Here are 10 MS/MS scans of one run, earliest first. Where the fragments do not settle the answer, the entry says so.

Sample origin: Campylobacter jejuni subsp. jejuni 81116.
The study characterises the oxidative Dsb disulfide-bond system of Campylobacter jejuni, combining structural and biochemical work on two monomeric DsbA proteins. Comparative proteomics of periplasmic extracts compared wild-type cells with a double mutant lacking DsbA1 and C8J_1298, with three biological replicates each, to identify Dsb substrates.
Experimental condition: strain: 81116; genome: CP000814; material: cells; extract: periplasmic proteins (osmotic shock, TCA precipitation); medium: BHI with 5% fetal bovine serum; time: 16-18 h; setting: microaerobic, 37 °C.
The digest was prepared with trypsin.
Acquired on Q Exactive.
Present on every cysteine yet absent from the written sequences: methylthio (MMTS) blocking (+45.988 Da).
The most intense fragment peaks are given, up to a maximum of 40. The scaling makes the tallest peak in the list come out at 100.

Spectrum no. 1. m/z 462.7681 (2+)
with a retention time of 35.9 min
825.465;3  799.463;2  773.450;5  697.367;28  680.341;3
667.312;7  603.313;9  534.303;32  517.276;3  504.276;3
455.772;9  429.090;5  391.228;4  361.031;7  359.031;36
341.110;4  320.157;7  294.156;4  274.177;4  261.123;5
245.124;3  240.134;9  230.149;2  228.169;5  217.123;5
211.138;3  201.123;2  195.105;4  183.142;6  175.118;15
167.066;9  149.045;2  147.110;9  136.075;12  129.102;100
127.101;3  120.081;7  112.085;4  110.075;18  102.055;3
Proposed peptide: VKYPYVR
Chance of being right: 0.95
Precursor error: -1.3 ppm | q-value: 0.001 | Measured neutral mass: 923.522 Da
Peak labels:
- 175.118: y1 +R
- 534.303: y4 +PYV
- 697.367: y5 +Y
- 825.465: y6 +K
- 228.169: b2 +VK
- 391.228: b3 +Y
- 517.276: y4-NH3
- 680.341: y5-NH3
- 112.085: imm(R-NH3)
- 136.075: imm(Y)

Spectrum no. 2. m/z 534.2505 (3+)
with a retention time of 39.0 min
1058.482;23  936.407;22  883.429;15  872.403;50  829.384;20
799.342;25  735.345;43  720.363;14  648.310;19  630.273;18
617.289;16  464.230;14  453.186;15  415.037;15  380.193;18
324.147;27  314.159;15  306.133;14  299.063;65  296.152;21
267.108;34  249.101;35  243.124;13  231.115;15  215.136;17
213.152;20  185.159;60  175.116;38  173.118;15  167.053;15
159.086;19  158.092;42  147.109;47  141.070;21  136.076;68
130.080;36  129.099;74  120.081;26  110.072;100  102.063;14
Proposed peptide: VLEHWHSGTM(ox)TMR
Chance of being right: 0.65
Could also be: VLEHWHSGTMTM(ox)R, 0.20
Protein's organism: Campylobacter jejuni | Measured neutral mass: 1599.730 Da
Peak labels for the first candidate:
- 175.116: y1 +R
- 799.342: y7
- 936.407: y8 +H
- 630.273: y10 2+ +HW
- 158.092: y1-NH3
- 648.310: y6-CH4SO
- 735.345: y7-CH4SO
- 872.403: y8-CH4SO
- 1058.482: y9-CH4SO
- 380.193: internal-LEH
- 453.186: internal-EHW
- 110.072: imm(H)

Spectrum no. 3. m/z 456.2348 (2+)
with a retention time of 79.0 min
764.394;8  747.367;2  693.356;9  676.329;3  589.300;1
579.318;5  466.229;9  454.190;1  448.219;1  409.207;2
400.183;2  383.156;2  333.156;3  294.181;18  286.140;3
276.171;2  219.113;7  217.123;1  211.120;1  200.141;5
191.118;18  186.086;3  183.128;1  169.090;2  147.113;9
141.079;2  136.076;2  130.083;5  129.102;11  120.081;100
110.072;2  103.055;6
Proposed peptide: FANLGDFK
Chance of being right: 0.99
Precursor error: +0.2 ppm | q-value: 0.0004 | Measured neutral mass: 910.455 Da
Peak labels:
- 147.113: y1 +K
- 294.181: y2 +F
- 409.207: y3 +D
- 466.229: y4 +G
- 579.318: y5 +L
- 693.356: y6 +N
- 764.394: y7 +A
- 219.113: b2 +FA
- 333.156: b3 +N
- 129.102: y1-H2O
- 276.171: y2-H2O
- 448.219: y4-H2O
- 676.329: y6-NH3
- 747.367: y7-NH3
- 191.118: a2
- 186.086: internal-AN
- 286.140: internal-LGD
- 400.183: internal-NLGD
- 120.081: imm(F)

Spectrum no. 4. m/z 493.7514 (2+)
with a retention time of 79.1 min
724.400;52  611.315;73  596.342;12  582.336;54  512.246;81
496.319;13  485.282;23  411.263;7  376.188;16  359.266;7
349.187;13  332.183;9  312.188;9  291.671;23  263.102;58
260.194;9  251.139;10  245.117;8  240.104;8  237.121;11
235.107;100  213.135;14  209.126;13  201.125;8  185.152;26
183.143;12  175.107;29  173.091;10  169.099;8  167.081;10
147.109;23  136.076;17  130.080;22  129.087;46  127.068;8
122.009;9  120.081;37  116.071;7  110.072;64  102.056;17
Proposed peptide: DFLVYSSR
Chance of being right: 0.98
Precursor error: +1.4 ppm | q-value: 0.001 | Protein's organism: Campylobacter jejuni | Measured neutral mass: 985.488 Da
Peak labels:
- 349.187: y3 +SSR
- 512.246: y4 +Y
- 611.315: y5 +V
- 724.400: y6 +L
- 263.102: b2 +DF
- 376.188: b3 +L
- 235.107: a2
- 120.081: imm(F)
- 136.076: imm(Y)

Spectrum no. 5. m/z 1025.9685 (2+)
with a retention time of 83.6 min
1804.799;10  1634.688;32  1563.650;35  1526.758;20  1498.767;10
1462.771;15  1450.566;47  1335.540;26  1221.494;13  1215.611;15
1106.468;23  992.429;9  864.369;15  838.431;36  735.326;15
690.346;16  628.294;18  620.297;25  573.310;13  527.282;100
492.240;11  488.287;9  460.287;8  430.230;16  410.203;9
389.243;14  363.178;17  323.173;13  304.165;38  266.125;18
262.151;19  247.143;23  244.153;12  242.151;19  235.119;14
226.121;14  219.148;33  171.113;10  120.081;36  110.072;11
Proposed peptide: FVGLALDNDNQEDQTESR
Chance of being right: 0.99
Precursor error: -0.7 ppm | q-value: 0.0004 | Measured neutral mass: 2049.922 Da
Peak labels:
- 262.151: y2 +SR
- 492.240: y4 +TE
- 620.297: y5 +Q
- 735.326: y6 +D
- 864.369: y7 +E
- 992.429: y8 +Q
- 1106.468: y9 +N
- 1221.494: y10 +D
- 1335.540: y11 +N
- 1450.566: y12 +D
- 1563.650: y13 +L
- 1634.688: y14 +A
- 1804.799: y16 +GL
- 247.143: b2 +FV
- 304.165: b3 +G
- 488.287: b5 +LA
- 219.148: a2
- 171.113: internal-GL
- 242.151: internal-GLA
- 120.081: imm(F)

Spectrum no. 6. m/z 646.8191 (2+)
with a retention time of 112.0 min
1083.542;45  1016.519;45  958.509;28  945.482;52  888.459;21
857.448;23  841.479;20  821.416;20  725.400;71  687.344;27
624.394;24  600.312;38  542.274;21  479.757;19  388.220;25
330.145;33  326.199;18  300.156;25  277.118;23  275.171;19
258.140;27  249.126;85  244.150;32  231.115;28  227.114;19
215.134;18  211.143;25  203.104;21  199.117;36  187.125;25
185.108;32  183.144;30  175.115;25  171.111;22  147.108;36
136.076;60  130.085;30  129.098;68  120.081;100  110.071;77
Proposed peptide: EFAGYGFFVQK
Chance of being right: 0.99
Precursor error: -0.1 ppm | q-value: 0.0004 | Protein's organism: Campylobacter jejuni | Measured neutral mass: 1291.624 Da
Peak labels:
- 275.171: y2 +QK
- 725.400: y6
- 888.459: y7 +Y
- 945.482: y8 +G
- 1016.519: y9 +A
- 277.118: b2 +EF
- 130.085: y1-NH3
- 330.145: b3-H2O
- 249.126: a2
- 120.081: imm(F)
- 136.076: imm(Y)

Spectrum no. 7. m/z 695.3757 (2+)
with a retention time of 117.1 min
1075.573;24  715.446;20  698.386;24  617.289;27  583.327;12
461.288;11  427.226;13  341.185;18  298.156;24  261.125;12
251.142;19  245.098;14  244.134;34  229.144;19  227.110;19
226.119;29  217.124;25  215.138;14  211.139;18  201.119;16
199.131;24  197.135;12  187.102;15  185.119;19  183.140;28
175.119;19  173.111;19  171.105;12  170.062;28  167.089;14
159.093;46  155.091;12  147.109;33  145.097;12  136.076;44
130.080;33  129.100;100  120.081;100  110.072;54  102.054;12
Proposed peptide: WKEILEMIEAK
Chance of being right: 0.60
Could also be: something unlisted, 0.40
Measured neutral mass: 1388.737 Da
Peak labels:
- 1075.573: y9
- 298.156: b2-NH3
- 102.054: imm(E)
- 159.093: imm(W)

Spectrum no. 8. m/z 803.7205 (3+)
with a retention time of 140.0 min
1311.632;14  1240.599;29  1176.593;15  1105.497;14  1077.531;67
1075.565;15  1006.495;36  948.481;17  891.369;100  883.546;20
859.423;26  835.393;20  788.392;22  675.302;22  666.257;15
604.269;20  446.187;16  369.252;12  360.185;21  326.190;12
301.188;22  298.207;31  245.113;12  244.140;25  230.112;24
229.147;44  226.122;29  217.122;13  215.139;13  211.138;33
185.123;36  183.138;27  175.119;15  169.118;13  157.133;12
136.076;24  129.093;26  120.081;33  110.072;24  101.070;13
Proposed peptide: KDEFPFALEVQTLPQTCDGPK
Chance of being right: 0.90
Precursor error: +0.2 ppm | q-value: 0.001 | Protein's organism: Bos taurus | Measured neutral mass: 2408.140 Da
Peak labels:
- 301.188: y3 +GPK
- 666.257: y6 +TCD
- 891.369: y8 +PQ
- 446.187: y8 2+
- 1105.497: y10 +TL
- 835.393: b7
- 948.481: b8 +L
- 1077.531: b9 +E
- 1176.593: b10 +V
- 101.070: imm(Q)
- 120.081: imm(F)

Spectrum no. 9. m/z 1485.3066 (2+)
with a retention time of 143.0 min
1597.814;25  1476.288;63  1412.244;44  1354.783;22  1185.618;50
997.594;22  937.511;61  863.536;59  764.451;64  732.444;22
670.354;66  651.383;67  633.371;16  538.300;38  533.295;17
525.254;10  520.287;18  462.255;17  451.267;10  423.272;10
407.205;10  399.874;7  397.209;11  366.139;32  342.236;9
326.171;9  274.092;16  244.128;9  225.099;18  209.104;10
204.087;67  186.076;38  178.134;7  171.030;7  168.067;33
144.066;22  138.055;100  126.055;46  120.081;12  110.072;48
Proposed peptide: LLSHSLLVTLASHLPSDFTPAVHASLDK
Chance of being right: 0.90
Precursor error: -1.2 ppm | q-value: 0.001 | Protein's organism: Bos taurus | Measured neutral mass: 2968.599 Da
Peak labels:
- 462.255: y4
- 533.295: y5 +A
- 670.354: y6 +H
- 937.511: y9 +PAV
- 1185.618: y11 +FT
- 1597.814: y15
- 451.267: b4
- 538.300: b5 +S
- 651.383: b6 +L
- 863.536: b8 +LV
- 1412.244: b27 2+
- 244.128: y2-H2O
- 520.287: b5-H2O
- 633.371: b6-H2O
- 1354.783: b13-H2O
- 423.272: a4
- 1476.288: precursor-H2O 2+
- 209.104: internal-HA
- 225.099: internal-SH
- 110.072: imm(H)
- 120.081: imm(F)

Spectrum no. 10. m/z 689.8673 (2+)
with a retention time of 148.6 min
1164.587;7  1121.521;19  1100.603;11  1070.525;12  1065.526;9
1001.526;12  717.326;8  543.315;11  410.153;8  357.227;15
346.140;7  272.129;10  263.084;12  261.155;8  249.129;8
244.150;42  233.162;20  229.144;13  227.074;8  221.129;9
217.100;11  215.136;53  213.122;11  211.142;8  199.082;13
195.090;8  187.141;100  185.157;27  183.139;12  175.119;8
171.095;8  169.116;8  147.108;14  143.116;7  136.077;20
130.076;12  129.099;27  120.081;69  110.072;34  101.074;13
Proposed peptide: TLVDM(ox)FLGELPK
Chance of being right: 0.45
Could also be: TLVDM(ox)FLGEIPK, 0.45
Measured neutral mass: 1377.720 Da
Peak labels for the first candidate:
- 543.315: y5
- 1065.526: y9
- 1164.587: y10 +V
- 215.136: b2 +TL
- 1001.526: y9-CH4SO
- 1100.603: y10-CH4SO
- 187.141: a2
- 120.081: imm(F)